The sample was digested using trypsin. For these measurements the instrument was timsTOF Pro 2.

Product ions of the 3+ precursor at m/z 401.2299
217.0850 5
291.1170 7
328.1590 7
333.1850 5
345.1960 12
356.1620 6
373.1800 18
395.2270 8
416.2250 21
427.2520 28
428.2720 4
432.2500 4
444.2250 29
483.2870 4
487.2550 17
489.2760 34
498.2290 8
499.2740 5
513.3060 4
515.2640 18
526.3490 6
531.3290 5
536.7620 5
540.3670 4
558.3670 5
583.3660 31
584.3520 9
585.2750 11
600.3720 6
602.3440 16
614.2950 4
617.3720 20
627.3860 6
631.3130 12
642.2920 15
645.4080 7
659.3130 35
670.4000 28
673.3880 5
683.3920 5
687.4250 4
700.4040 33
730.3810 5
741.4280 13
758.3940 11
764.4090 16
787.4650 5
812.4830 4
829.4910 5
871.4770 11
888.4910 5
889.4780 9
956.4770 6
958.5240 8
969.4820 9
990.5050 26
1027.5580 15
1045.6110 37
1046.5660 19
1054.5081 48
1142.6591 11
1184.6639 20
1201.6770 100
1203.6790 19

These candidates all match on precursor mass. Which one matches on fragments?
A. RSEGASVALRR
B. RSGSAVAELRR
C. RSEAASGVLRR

Final answer: C, RSEAASGVLRR.

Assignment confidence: 0.99
Labelled peaks: 687.4250: y6 | 829.4910: y8 | 958.5240: y9 | 373.1800: b3 | 444.2250: b4 | 515.2640: b5 | 659.3130: b7 | 758.3940: b8 | 871.4770: b9 | 1027.5580: b10 | 526.3490: y4-NH3 | 583.3660: y5-NH3 | 670.4000: y6-NH3 | 741.4280: y7-NH3 | 812.4830: y8-NH3 | 356.1620: b3-NH3 | 498.2290: b5-NH3 | 642.2920: b7-NH3 | 416.2250: a4 | 631.3130: a7 | 730.3810: a8 | 395.2270: precursor-H2O³⁺ | 1201.6770: precursor